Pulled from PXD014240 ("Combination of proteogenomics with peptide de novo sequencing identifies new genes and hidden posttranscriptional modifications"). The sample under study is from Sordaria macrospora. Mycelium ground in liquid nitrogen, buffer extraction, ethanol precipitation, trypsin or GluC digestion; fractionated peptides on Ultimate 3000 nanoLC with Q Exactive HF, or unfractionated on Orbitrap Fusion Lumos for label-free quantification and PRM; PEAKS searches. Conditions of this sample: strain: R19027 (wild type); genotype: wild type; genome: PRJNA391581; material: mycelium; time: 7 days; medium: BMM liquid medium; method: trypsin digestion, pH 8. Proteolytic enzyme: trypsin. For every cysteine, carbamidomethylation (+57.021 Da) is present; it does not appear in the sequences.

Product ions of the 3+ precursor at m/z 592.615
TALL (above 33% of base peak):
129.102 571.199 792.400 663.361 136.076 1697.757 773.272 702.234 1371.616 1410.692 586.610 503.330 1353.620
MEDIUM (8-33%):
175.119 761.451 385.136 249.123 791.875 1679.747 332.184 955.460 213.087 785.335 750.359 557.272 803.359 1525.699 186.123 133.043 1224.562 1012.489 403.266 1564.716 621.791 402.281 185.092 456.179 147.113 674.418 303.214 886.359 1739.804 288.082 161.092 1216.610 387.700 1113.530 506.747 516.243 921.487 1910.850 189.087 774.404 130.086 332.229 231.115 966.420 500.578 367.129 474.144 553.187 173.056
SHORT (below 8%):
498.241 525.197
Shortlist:
#1 EFKEETGYECTVKR, 0.99
Elemental formula: C76H118N20O27S | Calculated mass: 1774.8196 Da | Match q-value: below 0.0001 | Taxon: Sordaria macrospora | Order not fixed by the main ion series: E1-F2
Fragment assignments: y1 at 175.119, y2 at 303.214, y3 at 402.281, y4 at 503.330, y5 at 663.361, y5(2+) at 332.184, y6 at 792.400, y7 at 955.460, y8 at 1012.489, y8(2+) at 506.747, y9 at 1113.530, y9(2+) at 557.272, y10(2+) at 621.791, y11 at 1371.616, y12(2+) at 750.359, y12(3+) at 500.578, y6-H2O(2+) at 387.700, y8-NH3(2+) at 498.241, y10-H2O at 1224.562, y11-H2O at 1353.620, b4-H2O at 516.243, b7-H2O at 803.359, b8-H2O at 966.420, a2 at 249.123, precursor-H2O(3+) at 586.610, imm(C(cam)) at 133.043, imm(Y) at 136.076